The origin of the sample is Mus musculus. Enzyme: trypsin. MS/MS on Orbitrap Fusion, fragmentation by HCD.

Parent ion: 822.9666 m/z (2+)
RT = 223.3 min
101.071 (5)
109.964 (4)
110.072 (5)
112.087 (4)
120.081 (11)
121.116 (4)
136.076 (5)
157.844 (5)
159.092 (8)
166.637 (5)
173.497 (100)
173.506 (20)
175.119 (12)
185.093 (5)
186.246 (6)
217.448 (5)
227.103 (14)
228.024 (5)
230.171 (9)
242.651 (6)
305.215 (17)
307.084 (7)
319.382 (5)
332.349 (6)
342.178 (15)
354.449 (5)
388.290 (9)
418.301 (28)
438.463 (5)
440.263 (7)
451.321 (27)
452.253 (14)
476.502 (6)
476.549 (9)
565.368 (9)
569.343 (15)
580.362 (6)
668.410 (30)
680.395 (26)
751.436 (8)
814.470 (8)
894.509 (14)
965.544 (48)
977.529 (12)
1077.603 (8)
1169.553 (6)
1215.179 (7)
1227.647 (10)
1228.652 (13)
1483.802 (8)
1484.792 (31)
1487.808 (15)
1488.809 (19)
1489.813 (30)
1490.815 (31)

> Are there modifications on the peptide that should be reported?
Yes, it is modified: a TMTpro tag on the N-terminus.

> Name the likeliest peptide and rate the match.
[TMTpro]-LFDAPEVPLPSR
Estimated probability: 99%

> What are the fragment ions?
175.119 is y1 | 569.343 is y5 | 668.410 is y6 | 894.509 is y8 | 965.544 is y9 | 1227.647 is y11 | 418.301 is b1 | 565.368 is b2 | 680.395 is b3 | 751.436 is b4 | 977.529 is b6 | 342.178 is y3-NH3 | 112.087 is Imm-R-NH3 | 120.081 is Imm-F | 305.215 is intact tag | 1228.652 is y11 isotope

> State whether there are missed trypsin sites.
No missed sites.

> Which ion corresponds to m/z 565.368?
The peak at m/z 565.368 belongs to b2, i.e. the first 2 residues (LF), charge 1+.

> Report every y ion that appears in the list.
y1, y5, y6, y8, y9 and y11.

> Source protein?
Serine/threonine-protein kinase mTOR (Mtor, Q9JLN9), residues 1121 to 1132.